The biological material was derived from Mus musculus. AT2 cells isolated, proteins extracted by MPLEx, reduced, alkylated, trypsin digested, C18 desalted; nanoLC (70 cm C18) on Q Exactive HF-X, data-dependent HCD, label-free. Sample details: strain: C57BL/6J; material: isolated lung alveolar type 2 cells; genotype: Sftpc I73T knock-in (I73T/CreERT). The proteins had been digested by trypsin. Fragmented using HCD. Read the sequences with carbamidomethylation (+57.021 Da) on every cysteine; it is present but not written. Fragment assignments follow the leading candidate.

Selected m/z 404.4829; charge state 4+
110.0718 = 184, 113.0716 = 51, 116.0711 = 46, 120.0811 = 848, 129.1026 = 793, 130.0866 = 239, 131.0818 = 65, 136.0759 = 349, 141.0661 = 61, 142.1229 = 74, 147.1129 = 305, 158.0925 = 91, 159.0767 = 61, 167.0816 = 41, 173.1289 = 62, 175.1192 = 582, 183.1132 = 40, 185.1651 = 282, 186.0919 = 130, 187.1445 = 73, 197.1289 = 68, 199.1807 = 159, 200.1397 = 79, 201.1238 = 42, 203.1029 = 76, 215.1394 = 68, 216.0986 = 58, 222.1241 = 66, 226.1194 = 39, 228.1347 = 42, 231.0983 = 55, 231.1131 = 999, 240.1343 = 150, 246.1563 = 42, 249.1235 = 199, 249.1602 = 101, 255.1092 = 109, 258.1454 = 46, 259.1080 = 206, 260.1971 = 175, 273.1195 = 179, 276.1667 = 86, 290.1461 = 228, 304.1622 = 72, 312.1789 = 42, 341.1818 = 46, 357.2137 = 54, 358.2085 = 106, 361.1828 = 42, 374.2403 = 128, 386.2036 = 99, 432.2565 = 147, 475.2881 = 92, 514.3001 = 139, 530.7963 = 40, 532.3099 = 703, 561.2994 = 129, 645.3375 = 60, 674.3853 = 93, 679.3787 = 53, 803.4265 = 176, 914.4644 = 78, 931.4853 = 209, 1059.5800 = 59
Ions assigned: y1 +R at 175.1192; y2 +E at 304.1622; y3 +K at 432.2565; y4 +E at 561.2994; y5 +L at 674.3853; y6 +E at 803.4265; y7 +Q at 931.4853; y8 +K at 1059.5800; y10++ +TE at 645.3375; y1-NH3 at 158.0925; y7-NH3 at 914.4644; a2 at 185.1651
Peptide: VILTEKQELEKER
Probability: 99%
Modified residues: none
Precursor error: +2.3 ppm
Explained intensity: 19%
Backbone bonds with an ion: 9 of 12
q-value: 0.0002
Neutral mass: 1613.902 Da
Order not fixed by the main ion series: V1-L3, T4-E5